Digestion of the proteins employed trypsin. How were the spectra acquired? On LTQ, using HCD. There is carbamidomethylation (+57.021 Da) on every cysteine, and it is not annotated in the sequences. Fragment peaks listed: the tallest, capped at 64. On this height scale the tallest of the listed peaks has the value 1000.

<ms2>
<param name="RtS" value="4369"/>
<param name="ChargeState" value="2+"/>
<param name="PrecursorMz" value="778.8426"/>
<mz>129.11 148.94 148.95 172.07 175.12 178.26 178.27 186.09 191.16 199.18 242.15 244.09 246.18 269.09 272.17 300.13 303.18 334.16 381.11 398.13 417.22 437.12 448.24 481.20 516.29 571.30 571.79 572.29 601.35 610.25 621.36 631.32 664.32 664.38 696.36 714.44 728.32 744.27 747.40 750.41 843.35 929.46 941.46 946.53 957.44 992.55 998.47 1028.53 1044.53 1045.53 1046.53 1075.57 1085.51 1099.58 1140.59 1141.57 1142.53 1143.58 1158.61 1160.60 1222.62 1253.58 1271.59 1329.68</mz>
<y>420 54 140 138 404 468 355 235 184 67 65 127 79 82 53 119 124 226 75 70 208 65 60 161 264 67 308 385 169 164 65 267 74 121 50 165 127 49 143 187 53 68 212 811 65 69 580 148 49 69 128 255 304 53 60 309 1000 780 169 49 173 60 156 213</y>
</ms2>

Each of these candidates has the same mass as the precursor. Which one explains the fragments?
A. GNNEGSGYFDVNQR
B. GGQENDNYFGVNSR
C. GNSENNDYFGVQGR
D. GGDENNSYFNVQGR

Which one? A, GNNEGSGYFDVNQR. Matched b and y ions by option: 10 for A, 1 for B, 4 for C and 1 for D.

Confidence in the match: 0.99
Labelled peaks:
b2 172.07
y1 175.12
b3-NH3 269.09
y2 303.18
b4-NH3 398.13
y3 417.22
y4 516.29
y5 631.32
y7 941.46
y8 998.47
y9 1085.51
y10 1142.53